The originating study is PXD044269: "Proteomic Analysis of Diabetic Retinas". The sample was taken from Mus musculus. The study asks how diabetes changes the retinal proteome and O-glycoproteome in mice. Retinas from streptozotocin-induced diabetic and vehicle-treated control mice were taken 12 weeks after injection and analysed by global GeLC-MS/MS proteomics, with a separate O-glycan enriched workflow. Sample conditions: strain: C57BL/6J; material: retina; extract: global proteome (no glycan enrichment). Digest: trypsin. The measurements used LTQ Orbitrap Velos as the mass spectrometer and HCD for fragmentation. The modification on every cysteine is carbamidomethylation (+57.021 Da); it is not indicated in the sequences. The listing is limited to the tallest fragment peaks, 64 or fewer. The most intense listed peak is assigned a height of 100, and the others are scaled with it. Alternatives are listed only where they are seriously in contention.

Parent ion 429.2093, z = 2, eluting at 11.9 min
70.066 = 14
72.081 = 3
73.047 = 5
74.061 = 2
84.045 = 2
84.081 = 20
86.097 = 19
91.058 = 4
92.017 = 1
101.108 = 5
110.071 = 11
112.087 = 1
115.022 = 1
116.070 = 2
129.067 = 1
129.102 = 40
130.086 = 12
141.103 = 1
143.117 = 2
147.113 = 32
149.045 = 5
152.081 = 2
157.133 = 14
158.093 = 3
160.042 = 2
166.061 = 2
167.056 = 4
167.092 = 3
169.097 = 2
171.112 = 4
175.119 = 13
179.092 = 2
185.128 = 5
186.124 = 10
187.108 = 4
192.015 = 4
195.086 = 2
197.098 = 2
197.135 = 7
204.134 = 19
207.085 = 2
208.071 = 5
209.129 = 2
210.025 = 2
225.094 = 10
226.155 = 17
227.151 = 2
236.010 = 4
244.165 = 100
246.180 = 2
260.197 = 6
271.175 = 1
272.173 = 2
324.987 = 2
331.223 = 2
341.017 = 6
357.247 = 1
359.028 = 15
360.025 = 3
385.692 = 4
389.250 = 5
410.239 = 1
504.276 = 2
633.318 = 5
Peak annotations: 74.061 -> immonium T, 84.045 -> immonium E-H2O, 86.097 -> immonium L/I, 110.071 -> immonium H, 112.087 -> immonium R-NH3, 158.093 -> y_1-NH3+, 175.119 -> y_1+, 207.085 -> b_2-H2O+, 271.175 -> y_2-NH3+, 385.692 -> y_6++, 389.250 -> y_3+, 504.276 -> y_4+, 633.318 -> y_5+
Possible identities:
- SHEDTLR | confident
Chemical formula: C34H56N12O14; Explained intensity: 15%; Bonds covered: 5 of 6; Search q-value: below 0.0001; From protein: Rootletin (Crocc, Q8CJ40); Protein's organism: Mus musculus